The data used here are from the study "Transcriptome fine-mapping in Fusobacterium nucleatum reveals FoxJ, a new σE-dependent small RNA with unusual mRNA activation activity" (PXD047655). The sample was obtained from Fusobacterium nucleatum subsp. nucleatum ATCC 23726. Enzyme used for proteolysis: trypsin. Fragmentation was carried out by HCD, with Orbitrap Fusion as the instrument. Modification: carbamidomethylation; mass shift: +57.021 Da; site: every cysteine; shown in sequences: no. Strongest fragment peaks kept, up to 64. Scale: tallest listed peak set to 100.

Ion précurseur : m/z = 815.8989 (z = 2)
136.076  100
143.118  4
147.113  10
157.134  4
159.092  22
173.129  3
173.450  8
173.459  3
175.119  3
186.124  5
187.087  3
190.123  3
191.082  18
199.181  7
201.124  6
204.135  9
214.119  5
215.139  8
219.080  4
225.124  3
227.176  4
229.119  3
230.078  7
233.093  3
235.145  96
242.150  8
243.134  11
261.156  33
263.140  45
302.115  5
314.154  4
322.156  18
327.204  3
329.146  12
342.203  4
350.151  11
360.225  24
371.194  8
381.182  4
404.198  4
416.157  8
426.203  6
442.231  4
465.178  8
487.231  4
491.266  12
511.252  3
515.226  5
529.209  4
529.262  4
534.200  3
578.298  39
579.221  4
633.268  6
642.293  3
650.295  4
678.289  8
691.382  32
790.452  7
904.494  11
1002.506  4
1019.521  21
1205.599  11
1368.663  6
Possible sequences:
#1 YVYWDNVISMVGGK (prob. 99%)
PTMs: none | Elemental formula: C76H111N17O21S | Monoisotopic mass: 1629.7861 Da | Cleavages seen: 12 of 13 | Source protein: Signal peptide peptidase SppA, 67K type (sppA, D5REW1) | Residues: 277-290 | Protein's organism: Fusobacterium nucleatum | Measured neutral mass: 1629.783 Da | Order not shown by the fragments: Y1-V2
Identified fragments:
  136.076 imm(Y)
  147.113 y1
  159.092 imm(W)
  173.129 internal-IS-CO
  186.124 y2-H2O
  201.124 internal-IS
  204.135 y2
  214.119 internal-NV
  219.080 internal-SM
  230.078 internal-DN
  235.145 a2
  261.156 y3
  263.140 b2
  302.115 internal-WD
  322.156 internal-YW-CO
  327.204 internal-NVI
  329.146 internal-DNV
  350.151 internal-YW
  360.225 y4
  416.157 internal-WDN
  426.203 b3
  442.231 internal-DNVI
  465.178 internal-YWD
  491.266 y5
  515.226 internal-WDNV
  578.298 y6
  579.221 internal-YWDN
  691.382 y7
  790.452 y8
  904.494 y9
  1019.521 y10
  1205.599 y11
  1368.663 y12